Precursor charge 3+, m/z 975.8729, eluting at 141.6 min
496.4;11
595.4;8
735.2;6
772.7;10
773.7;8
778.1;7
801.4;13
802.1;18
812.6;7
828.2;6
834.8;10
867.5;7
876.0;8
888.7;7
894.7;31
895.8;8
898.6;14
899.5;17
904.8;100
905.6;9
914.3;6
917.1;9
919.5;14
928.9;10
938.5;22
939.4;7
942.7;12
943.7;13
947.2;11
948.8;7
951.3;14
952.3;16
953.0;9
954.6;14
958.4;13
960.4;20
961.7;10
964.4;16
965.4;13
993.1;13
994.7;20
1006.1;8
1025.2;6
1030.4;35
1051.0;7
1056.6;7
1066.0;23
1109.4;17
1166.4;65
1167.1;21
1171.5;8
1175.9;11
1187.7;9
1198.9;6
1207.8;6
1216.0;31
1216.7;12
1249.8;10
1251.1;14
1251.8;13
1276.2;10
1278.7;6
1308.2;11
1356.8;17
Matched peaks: y10++ = 894.7, y11++ = 951.3, y12++ = 994.7, y13++ = 1030.4, y14++ = 1066.0, y15++ = 1109.4, y16++ = 1166.4, y16+++ = 778.1, y17++ = 1216.0, y18++ = 1251.1, y19++ = 1308.2, y20+++ = 904.8, b6 = 595.4, b9 = 867.5, b10 = 938.5, y14-H2O++ = 1056.6, b5 or y2-NH3 = 496.4, b10 13C = 939.4
Proposed peptide: (+42.01)-ATPLAVNSAASLWGPYK(+229.16)DIWHK(+229.16) 0.99
Elemental formula: C132[13C]8H211N31[15N]2O35
Theoretical neutral mass: 2924.5954 Da
Error: +0.5 ppm
Bonds covered: 11 of 21
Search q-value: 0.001
Protein match: Nuclear pore complex protein Nup205 (NUP205, Q92621)
Species: Homo sapiens
Neutral mass: 2924.597 Da

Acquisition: Source species: Homo sapiens. Proteolysis: trypsin. The mass spectrometer used was Orbitrap Fusion Lumos, with CID as the fragmentation method. Low-resolution MS/MS; allow 0.5 m/z on fragment masses.